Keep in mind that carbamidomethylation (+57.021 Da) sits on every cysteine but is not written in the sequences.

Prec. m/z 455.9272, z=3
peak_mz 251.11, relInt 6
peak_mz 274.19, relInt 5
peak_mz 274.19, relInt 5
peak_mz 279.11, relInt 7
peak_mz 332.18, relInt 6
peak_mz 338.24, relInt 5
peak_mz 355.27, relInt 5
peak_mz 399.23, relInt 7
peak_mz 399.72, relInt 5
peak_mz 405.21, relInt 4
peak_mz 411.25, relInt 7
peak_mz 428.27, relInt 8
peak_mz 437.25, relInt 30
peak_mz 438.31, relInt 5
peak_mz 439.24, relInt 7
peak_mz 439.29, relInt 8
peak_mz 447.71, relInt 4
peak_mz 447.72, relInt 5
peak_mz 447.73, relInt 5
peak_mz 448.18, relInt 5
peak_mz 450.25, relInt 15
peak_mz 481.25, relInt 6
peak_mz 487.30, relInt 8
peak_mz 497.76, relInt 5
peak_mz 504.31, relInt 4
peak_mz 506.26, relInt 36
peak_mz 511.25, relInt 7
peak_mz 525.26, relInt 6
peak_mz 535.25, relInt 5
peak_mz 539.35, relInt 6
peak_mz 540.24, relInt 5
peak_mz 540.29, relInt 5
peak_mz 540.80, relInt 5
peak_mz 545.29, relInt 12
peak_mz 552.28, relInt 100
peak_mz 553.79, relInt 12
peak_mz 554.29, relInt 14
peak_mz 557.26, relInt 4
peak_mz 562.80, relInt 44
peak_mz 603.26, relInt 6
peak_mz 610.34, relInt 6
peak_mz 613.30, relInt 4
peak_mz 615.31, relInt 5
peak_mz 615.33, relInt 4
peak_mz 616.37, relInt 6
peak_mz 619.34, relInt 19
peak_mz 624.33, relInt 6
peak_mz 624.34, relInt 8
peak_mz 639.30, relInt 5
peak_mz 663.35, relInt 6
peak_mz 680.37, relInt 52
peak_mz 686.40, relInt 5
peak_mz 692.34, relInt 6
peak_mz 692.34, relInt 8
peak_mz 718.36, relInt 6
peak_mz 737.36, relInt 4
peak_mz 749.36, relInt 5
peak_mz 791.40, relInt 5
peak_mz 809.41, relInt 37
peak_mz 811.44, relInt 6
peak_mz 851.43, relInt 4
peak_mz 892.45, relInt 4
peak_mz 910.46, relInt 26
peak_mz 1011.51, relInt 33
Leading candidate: KIITTEKDYVR
Probability correct: 0.99
Chemical formula: C61H104N16O19
Theoretical neutral mass: 1364.7664 Da
Precursor error: -4.8 ppm
Bonds covered: 9 of 10
Precursor neutral mass: 1364.760 Da
Stretches of unproven order: V10-R11
Interpreted peaks: 274.19 (y2), 332.18 (y5-NH3²⁺), 338.24 (b3-NH3), 355.27 (b3), 405.21 (y6²⁺), 437.25 (y3), 438.31 (b4-H2O), 439.29 (b4-NH3), 450.25 (precursor-NH3³⁺), 506.26 (y8²⁺), 535.25 (y4-NH3), 539.35 (b5-H2O), 552.28 (y4), 553.79 (y9-H2O²⁺), 554.29 (y9-NH3²⁺), 562.80 (y9²⁺), 610.34 (y10-H2O²⁺), 619.34 (y10²⁺), 663.35 (y5-NH3), 680.37 (y5), 686.40 (b6), 791.40 (y6-H2O), 809.41 (y6), 892.45 (y7-H2O), 910.46 (y7), 1011.51 (y8)

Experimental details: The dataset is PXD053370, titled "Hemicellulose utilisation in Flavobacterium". Species: Flavobacterium sp. F52. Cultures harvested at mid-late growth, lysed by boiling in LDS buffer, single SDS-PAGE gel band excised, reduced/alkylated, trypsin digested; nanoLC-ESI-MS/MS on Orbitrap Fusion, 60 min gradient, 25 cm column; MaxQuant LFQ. Experimental condition: strain: DSM2064 (UW101); material: whole cells; medium: minimal A medium with glucose. Peptides were generated by digestion with trypsin. The spectra were recorded on Orbitrap Fusion.